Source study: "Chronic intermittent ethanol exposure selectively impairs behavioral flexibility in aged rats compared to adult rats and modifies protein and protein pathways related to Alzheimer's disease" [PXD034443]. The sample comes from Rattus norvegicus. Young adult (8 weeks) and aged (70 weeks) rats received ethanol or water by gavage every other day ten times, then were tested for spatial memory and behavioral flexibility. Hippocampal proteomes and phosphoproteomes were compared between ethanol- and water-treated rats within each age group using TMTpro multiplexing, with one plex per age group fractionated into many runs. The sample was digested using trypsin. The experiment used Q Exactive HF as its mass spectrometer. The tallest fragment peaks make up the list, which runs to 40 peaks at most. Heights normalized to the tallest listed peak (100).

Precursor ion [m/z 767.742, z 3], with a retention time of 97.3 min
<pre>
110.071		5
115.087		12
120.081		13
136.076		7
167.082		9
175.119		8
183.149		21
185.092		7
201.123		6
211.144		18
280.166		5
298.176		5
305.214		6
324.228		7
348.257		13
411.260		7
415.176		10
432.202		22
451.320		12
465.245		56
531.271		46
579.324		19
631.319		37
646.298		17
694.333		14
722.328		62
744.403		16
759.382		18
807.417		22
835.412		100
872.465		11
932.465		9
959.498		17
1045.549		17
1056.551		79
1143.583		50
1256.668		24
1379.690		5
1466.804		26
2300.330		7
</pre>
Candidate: [+304.2071]-C[+57.0215]PC[+57.0215]LPLLSPSLLDVPC[+57.0215]R, 99%
Modified residues: a TMTpro tag on the N-terminus, carbamidomethylation on C1, carbamidomethylation on C3 and carbamidomethylation on C16 | Chemical formula: C94[13C]7H170N24[15N]2O28S3 | Monoisotopic mass: 2300.2016 Da | Bonds covered: 14 of 16 | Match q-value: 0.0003 | Precursor neutral mass: 2300.204 Da | Order taken from the database: P2-C3, P15-C16
Assignments: 167.082 SP-18 internal, 175.119 y1, 183.149 LP-28 internal, 185.092 SP internal, 201.123 LS internal, 211.144 LP internal, 280.166 LSP-18 internal, 298.176 LSP internal, 305.214 whole tag, 324.228 LPL internal, 411.260 PLLS internal, 415.176 y3-17, 432.202 y3, 465.245 b1, 531.271 y4, 646.298 y5, 694.333 a3, 722.328 b3, 759.382 y6, 807.417 a4, 835.412 b4, 872.465 y7, 932.465 b5, 959.498 y8, 1045.549 b6, 1056.551 y9, 1143.583 y10, 1256.668 y11, 1466.804 y13